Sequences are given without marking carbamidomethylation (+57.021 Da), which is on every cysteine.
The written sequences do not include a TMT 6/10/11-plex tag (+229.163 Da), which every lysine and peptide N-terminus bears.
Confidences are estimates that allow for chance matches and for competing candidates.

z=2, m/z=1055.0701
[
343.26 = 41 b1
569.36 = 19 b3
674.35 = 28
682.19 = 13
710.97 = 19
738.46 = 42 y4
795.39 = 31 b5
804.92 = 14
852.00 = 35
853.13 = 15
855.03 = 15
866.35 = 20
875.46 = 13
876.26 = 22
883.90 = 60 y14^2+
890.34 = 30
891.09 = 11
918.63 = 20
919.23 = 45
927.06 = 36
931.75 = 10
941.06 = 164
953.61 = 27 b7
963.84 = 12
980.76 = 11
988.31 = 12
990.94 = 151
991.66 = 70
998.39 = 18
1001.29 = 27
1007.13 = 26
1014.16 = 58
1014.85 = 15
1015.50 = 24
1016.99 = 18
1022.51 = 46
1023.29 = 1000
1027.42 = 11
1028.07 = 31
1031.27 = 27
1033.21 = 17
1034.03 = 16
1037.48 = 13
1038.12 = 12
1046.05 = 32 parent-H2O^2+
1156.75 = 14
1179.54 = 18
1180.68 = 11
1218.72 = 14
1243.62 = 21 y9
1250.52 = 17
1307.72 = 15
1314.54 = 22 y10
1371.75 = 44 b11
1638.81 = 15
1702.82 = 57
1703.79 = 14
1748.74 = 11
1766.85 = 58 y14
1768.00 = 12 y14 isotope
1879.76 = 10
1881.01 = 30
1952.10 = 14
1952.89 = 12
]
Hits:
  IPELLASGM[+15.9949]VDNM[+15.9949]TK, very likely
PTMs: oxidation on M9 and oxidation on M13; Monoisotopic mass: 2108.1263 Da; Mass error: -0.3 ppm; Explained intensity: 15%; Bonds covered: 6 of 14; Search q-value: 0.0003; Source protein: Leukocyte elastase inhibitor (SERPINB1, P30740); Neutral mass: 2108.126 Da

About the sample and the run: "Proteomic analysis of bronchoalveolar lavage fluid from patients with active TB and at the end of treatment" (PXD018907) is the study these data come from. Organism(s): Homo sapiens. Conditions of this sample: material: bronchoalveolar lavage fluid supernatant; mixed groups: active TB pretreatment and end of treatment in one TMT set; extract: albumin and IgG depleted, C18 StageTip fractionated peptides; fraction: fraction 7. Digestion of the proteins employed trypsin. Instrument: Orbitrap Fusion Lumos, CID. The fragment scans are low resolution (about ±0.5 m/z).